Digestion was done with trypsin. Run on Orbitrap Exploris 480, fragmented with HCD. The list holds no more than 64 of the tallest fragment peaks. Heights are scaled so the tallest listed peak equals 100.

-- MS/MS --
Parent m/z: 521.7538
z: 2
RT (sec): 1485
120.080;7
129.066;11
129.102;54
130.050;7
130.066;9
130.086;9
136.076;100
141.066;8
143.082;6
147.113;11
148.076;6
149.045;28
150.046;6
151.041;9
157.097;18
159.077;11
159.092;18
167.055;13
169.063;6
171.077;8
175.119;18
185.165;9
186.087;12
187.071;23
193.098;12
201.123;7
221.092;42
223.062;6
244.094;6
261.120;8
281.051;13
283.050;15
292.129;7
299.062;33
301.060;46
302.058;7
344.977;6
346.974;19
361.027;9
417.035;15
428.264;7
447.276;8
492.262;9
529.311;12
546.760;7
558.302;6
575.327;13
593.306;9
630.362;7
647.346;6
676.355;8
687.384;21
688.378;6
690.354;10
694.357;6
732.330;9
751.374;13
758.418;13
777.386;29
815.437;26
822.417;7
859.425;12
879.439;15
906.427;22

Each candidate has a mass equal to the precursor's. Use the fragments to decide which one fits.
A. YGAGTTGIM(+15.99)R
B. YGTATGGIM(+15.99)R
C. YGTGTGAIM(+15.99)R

A. Count of matched b and y ions: 9 for A, 5 for B and 4 for C.

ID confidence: 0.99
Ions assigned: Imm-Y at 136.076; b2 at 221.092; y9-CH4SO at 815.437; y7-CH4SO at 687.384; y1 at 175.119; y9 at 879.439; y7 at 751.374; y8-CH4SO at 758.418; GAG internal at 186.087; a2 at 193.098; y5-CH4SO at 529.311; y4 at 492.262; y5 at 593.306; y6-H2O at 676.355; y6-CH4SO at 630.362; y8 at 822.417; y4-CH4SO at 428.264; b3 at 292.129; y6 at 694.357